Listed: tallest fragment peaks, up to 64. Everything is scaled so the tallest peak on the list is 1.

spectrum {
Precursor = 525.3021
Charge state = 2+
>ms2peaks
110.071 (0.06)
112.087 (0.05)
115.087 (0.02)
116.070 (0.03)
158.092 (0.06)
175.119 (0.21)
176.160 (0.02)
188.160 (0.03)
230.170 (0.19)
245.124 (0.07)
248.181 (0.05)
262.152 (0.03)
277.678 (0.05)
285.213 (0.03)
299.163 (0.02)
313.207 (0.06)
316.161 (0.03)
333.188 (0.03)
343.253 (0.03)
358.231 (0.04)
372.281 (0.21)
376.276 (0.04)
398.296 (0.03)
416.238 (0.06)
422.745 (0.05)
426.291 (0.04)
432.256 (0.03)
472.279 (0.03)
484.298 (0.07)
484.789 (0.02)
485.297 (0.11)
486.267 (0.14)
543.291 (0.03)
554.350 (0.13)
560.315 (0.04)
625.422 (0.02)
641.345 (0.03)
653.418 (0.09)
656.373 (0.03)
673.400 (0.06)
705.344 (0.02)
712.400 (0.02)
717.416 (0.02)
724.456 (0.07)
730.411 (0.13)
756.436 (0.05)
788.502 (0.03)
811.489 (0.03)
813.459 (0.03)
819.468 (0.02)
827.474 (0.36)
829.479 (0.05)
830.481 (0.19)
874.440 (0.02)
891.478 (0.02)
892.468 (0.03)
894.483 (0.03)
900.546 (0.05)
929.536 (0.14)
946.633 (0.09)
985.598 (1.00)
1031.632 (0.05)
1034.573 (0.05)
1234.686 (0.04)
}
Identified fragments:
- 175.119: y1 +R
- 262.152: y2 +S
- 333.188: y3 +A
- 432.256: y4 +V
- 560.315: y5 +Q
- 673.400: y6 +I
- 717.416: b4
- 158.092: y1-17
- 245.124: y2-17
- 316.161: y3-17
- 543.291: y5-17
- 656.373: y6-17
- 426.291: b2-64
- 472.279: b2-18
- 554.350: b3-64
- 653.418: b4-64
- 724.456: b5-64
- 811.489: b6-64
- 112.087: immonium R-17
- 230.170: whole tag
Assignment: [TMT6plex]-M[Oxidation]IQVASR
Posterior probability: 0.45
Runners-up: [TMT6plex]-M[Oxidation]LQVASR [0.45]

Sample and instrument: Organism of origin: Mus musculus. The sample was digested using trypsin. Instrument of acquisition: Orbitrap Astral. Peaks come from MaxQuant's processed lists, in which most multiply charged fragments are given as 1+.